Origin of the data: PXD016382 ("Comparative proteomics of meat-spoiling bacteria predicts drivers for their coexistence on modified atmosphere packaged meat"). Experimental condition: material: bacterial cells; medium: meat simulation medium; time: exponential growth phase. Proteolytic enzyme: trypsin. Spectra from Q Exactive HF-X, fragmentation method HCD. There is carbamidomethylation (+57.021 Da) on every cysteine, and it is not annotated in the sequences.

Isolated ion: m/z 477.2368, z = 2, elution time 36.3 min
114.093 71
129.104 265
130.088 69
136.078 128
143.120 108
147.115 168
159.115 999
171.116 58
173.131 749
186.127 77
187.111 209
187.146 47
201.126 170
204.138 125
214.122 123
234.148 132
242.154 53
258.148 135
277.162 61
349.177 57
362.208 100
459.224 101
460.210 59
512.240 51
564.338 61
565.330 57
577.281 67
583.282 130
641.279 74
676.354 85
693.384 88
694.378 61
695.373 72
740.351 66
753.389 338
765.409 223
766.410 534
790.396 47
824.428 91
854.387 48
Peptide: VNVDM(ox)FGR (prob. 90%)
Modified residues: oxidation on M5
Elemental formula: C40H64N12O13S
Precursor mass error: +16.1 ppm
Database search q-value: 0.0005
Source protein: Transcription termination/antitermination protein NusG (nusG, A0AAW8RAJ9)
Position in protein: 161-168
Species: Carnobacterium divergens
Order taken from the database: D4-R8
Annotated peaks: y5 = 641.28 | y6 = 740.35 | y7 = 854.39 | b2 = 214.12 | a2 = 186.13